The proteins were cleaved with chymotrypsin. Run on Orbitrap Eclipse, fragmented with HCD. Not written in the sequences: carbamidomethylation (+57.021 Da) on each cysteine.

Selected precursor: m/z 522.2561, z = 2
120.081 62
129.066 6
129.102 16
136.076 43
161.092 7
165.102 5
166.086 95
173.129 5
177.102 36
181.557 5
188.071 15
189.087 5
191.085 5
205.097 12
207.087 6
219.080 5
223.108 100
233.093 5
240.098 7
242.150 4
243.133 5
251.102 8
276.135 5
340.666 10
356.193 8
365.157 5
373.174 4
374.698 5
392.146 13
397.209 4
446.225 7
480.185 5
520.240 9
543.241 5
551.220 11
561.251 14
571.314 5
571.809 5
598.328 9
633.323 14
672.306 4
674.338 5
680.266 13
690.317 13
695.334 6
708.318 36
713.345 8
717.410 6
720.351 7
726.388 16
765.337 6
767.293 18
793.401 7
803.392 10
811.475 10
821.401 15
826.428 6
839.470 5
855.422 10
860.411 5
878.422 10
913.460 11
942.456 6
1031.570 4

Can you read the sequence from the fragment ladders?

From precursor m/z 522.2561 and charge 2+, the neutral mass comes to 1042.498 Da.

y ladder, read from the C-terminal end, beginning with water plus a proton (19.018):
y1 166.086: +147.068 = F
y2 223.108: +57.022 = G
y ion 855.422: +632.314 = residues left unassigned
y ion 942.456: +87.034 = S
The last y ion falls 101.05 short of MH+, which corresponds to T

Stepping through the b ions from the N-terminus, beginning from a proton (1.007):
b2 189.087: +188.080 = a gap that fits G + M, or S + T (order open)
b4 446.225: +257.138 = a gap that fits E + K, or R + T (order open)
b5 561.251: +115.026 = D
b6 708.318: +147.067 = F
b7 821.401: +113.083 = L/I
b8 878.422: +57.021 = G
Taking water and the last b ion from MH+ leaves 147.07 = F

So far the sequence reads TS[257.138]DFLGF, with masses in place of the unread parts. Each L may be isoleucine.

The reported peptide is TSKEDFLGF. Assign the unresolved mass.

Gap 257.138 -> KE (257.138)
The whole peptide comes to 1042.497 Da, against 1042.498 measured.

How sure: 0.99
Assigned peaks: {"immonium F": 120.081, "a2": 161.092, "y1": 166.086, "b2": 189.087, "y2-H2O": 205.097, "y2": 223.108, "internal KED": 373.174, "internal EDF": 392.146, "b4": 446.225, "internal KEDF": 520.240, "b5-H2O": 543.241, "b5": 561.251, "b6": 708.318, "b7-H2O": 803.392, "b7": 821.401, "y7": 855.422, "b8-H2O": 860.411, "b8": 878.422, "y8": 942.456}